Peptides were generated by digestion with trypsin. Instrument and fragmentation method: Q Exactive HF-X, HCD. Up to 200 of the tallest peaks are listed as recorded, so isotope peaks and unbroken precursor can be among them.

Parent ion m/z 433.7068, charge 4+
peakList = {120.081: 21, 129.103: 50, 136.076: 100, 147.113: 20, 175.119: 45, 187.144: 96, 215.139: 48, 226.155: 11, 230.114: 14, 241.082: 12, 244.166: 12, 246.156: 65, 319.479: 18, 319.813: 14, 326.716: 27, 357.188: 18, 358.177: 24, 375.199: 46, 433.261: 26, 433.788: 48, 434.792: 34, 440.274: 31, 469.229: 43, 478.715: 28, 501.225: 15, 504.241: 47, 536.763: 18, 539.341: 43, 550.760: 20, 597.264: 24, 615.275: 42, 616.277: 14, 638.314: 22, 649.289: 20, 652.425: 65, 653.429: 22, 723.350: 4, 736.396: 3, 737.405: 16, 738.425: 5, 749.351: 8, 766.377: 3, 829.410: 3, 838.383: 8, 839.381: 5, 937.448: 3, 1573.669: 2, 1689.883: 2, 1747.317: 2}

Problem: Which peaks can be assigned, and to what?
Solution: 136.076 = immonium Y; 175.119 = y1; 246.156 = y2; 357.188 = y3-H2O; 358.177 = y3-NH3; 375.199 = y3; 469.229 = b8++; 504.241 = y4; 550.760 = b9++; 615.275 = y5-NH3; 616.277 = y5-NH3 isotope; 723.350 = b6; 838.383 = b7; 839.381 = b7 isotope; 937.448 = b8

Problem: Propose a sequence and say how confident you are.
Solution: DGHRKEDVYQEEAR
ID confidence: 99%